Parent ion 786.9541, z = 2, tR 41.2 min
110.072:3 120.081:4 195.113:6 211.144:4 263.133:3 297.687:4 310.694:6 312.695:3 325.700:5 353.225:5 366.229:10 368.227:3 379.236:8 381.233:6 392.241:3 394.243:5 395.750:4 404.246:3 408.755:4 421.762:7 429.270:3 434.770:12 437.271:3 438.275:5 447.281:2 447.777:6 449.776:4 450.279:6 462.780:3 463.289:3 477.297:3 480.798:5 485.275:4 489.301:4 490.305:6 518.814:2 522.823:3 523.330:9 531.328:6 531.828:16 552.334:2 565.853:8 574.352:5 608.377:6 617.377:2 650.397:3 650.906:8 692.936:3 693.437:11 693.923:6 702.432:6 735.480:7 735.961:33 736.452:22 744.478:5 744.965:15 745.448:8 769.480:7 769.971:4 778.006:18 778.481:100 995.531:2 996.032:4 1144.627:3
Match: AGKDIPAPSPPLPLLS
Match confidence: about even, 60%
Fragment matches: y4 at 429.27; y7 +PPL at 736.45; b5 at 485.28; b12 at 1144.63

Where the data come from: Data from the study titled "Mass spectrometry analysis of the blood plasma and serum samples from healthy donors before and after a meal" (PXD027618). Taxonomy: Homo sapiens. Sample details: material: blood serum; clinical group: healthy; extract: endogenous peptides (below 10 kDa ultrafiltrate, C18 desalted). The peptides were measured without protease digestion. Mass spectrometer used: Q Exactive HF.